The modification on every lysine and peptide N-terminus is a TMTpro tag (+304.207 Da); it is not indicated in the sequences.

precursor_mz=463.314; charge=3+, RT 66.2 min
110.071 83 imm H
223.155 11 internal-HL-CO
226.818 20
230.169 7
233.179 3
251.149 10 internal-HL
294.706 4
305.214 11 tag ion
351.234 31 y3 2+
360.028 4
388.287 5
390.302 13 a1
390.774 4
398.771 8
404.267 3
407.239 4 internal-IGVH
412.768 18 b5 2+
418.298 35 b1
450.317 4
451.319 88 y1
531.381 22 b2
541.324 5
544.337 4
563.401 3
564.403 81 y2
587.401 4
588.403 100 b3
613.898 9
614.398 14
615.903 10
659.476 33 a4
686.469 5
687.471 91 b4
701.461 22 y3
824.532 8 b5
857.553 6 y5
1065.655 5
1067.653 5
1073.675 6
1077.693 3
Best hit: LIGVHLK 99%
Molecular formula: C53[13C]14H116N12[15N]4O14
Calculated monoisotopic mass: 1386.9208 Da
Matched intensity: 83%
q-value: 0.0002
Taxon: Bdellovibrio bacteriovorus
Precursor neutral mass: 1386.920 Da

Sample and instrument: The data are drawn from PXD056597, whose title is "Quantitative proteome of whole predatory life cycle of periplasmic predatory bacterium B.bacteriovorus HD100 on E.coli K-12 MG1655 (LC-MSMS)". This one is from Bdellovibrio bacteriovorus HD100. Conditions of this sample: strain: HD100 and K-12 MG1655; material: cell pellet; genotype: wild type; medium: Ca/HEPES buffer. Digestion enzyme: trypsin. Data acquired on Orbitrap Fusion Lumos.